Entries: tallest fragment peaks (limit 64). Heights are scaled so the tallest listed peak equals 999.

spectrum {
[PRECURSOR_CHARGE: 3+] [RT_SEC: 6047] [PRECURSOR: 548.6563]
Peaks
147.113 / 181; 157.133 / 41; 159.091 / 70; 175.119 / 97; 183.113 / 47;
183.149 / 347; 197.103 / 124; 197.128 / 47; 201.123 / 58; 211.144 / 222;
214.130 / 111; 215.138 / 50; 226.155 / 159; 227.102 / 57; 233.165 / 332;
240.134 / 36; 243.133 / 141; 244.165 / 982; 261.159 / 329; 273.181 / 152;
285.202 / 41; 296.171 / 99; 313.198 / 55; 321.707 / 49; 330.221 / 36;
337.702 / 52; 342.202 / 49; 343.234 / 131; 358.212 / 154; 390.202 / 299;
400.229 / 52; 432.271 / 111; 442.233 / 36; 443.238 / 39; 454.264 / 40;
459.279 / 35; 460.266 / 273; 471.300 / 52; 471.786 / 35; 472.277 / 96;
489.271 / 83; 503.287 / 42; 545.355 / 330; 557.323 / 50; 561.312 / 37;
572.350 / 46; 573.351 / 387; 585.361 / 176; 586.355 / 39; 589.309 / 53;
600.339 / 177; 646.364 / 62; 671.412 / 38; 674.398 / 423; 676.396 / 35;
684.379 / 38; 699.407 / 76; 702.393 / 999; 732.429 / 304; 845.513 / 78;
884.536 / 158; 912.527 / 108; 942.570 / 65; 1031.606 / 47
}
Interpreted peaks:
702.393,b6
244.165,y2
674.398,a6
573.351,b5
183.149,internal-PL-CO
233.165,internal-FL-CO
545.355,a5
261.159,internal-FL
732.429,y6
390.202,internal-FLE
460.266,b4
211.144,internal-PL
147.113,y1
600.339,internal-PLFLE
585.361,y5
226.155,y2-H2O
884.536,a8
358.212,internal-PLF
243.133,internal-LE
343.234,y3
197.103,b2-NH3
214.130,b2
432.271,a4
912.527,b8
296.171,b3-NH3
472.277,y4
489.271,internal-VFLE
845.513,y7
699.407,internal-PLFLEV
942.570,y8
227.102,internal-EP
313.198,b3
471.300,internal-PLFL
400.229,b7^2
215.138,internal-LE-CO
342.202,internal-LEV
197.128,internal-VP
503.287,internal-LFLE
285.202,a3
454.264,y4-H2O
443.238,b4-NH3
684.379,b6-H2O
471.786,y8^2
Peptide: GRVFLEPLFLEVPK (almost certain)
Precursor error: +1.5 ppm
Bond coverage: 12 of 13
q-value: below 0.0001
Species: Equus caballus

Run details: Derived from Equus caballus. The protease here was trypsin. Acquired with HCD fragmentation.